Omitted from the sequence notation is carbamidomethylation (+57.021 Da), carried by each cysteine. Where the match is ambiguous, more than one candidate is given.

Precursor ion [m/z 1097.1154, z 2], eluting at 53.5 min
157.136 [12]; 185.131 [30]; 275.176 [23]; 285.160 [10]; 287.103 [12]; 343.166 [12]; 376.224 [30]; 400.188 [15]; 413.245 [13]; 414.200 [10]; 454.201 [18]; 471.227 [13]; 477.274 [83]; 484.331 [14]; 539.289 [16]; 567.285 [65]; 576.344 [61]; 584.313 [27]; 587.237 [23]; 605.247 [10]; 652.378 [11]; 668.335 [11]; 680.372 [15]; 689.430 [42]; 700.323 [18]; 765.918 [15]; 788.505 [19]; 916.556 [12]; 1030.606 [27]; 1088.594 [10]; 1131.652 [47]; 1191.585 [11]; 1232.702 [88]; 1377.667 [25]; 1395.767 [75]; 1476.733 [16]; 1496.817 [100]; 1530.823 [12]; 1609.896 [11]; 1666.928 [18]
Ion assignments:
157.136: a2
185.131: b2
275.176: y3
285.160: internal NGL
287.103: internal DNG
343.166: internal IDN
376.224: y4
400.188: internal IDNG
413.245: b4
477.274: y5
567.285: b6-NH3
576.344: y6
584.313: b6
680.372: b7-NH3
689.430: y7
788.505: y8
916.556: y9
1030.606: y10
1088.594: prec-NH3++
1131.652: y11
1232.702: y12
1395.767: y13
1496.817: y14
1609.896: y15
1666.928: y16
Potential peptides:
* LAIDNGLTYTTNQVIVTTGAK	0.90
Modifications: none
Elemental formula: C96H161N25O33
Monoisotopic mass: 2192.1689 Da
Mass error: +21.6 ppm
Backbone bonds with an ion: 16 of 20
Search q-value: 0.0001
Source protein: Aminotransferase (aspB, A0A1D2K806)
Location: 82-102
Order taken from the database: L1-A2, I3-D4, G19-K21

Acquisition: Recorded for this sample: material: bacterial cells; medium: meat simulation medium; time: exponential growth phase. Digested with trypsin. Fragment spectra were generated by HCD and measured on Q Exactive HF-X.